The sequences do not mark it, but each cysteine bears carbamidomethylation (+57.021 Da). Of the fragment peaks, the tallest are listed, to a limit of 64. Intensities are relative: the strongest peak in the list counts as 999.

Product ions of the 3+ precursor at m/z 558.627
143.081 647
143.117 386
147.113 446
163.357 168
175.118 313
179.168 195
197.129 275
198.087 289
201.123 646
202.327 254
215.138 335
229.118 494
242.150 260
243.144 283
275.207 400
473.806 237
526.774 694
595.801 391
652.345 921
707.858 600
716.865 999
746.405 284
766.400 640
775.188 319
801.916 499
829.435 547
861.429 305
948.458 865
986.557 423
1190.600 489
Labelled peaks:
mz,ion
147.113,y1
275.207,y2
746.405,y6
861.429,y7
948.458,y8
1190.600,y10
595.801,y10(2+)
652.345,y11(2+)
716.865,y12(2+)
766.400,y13(2+)
801.916,y14(2+)
143.081,b2
242.150,b3
707.858,y12-H2O(2+)
201.123,VE-CO internal
229.118,VE internal
243.144,NK internal
Interpretation: AAVEINKSDDENLKK, probability 99%
PTMs: none; Molecular formula: C70H120N20O27; Explained intensity: 67%; Backbone bonds with an ion: 10 of 14; Protein match: Protein GrpE (grpE, A5F9S4); Location: 103-117; Organism: Flavobacterium johnsoniae; Neutral mass: 1672.859 Da

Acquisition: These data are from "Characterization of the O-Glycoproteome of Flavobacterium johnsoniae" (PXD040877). The sample originates from Flavobacterium johnsoniae UW101. Sample conditions: strain: UW101; extract: SDS-PAGE gel bands, trypsin digest. For digestion, trypsin was used. The instrument in this experiment was Orbitrap Fusion Lumos.